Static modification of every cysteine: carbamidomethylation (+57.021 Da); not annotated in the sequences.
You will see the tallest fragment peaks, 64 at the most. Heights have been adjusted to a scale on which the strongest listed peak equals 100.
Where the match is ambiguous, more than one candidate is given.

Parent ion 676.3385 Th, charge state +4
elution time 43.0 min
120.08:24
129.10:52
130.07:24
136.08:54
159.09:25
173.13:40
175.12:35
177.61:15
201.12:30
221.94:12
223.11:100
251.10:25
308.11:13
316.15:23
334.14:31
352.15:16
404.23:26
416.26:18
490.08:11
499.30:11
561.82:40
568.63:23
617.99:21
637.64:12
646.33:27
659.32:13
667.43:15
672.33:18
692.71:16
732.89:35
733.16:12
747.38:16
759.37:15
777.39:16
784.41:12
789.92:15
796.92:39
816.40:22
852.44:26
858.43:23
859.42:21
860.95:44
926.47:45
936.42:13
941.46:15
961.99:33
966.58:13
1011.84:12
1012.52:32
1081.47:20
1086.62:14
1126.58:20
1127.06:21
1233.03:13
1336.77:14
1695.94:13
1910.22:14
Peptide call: SYTVDLTAMQQLNDHTGTARPVQR
Chance of being right: 99%
PTMs: none
Error: +0.3 ppm
Explained intensity: 53%
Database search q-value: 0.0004
Protein match: E3 ubiquitin-protein ligase (LOC113507692, A0A7E5WZW1)
Species: Trichoplusia ni
Order not fixed by the main ion series: S1-Y2, D5-L6, L12-D14, H15-R20, P21-Q23
Fragment matches:
- 136.08: Imm-Y
- 173.13: internal-TV-CO
- 175.12: y(1)
- 201.12: internal-TV
- 223.11: a(2)
- 251.10: b(2)
- 316.15: internal-TVD
- 334.14: b(3)-H2O
- 352.15: b(3)
- 499.30: y(4)
- 561.82: y(10)++
- 617.99: y(16)+++
- 732.89: y(13)++
- 784.41: y(21)+++
- 796.92: y(14)++
- 852.44: y(15)-NH3++
- 860.95: y(15)++
- 926.47: y(16)++
- 961.99: y(17)++
- 1012.52: y(18)++
- 1126.58: y(20)++

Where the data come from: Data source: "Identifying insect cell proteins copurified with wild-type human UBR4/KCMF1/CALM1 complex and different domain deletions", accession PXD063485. The sample was obtained from Trichoplusia ni. Sample conditions: strain: High Five cells; material: purified recombinant human UBR4/KCMF1/CALM1 complex with copurified insect proteins; extract: HisTrap affinity and size-exclusion purification. Proteolysis was carried out with trypsin. For these measurements the instrument was Orbitrap Exploris 480 and fragmentation was done by HCD.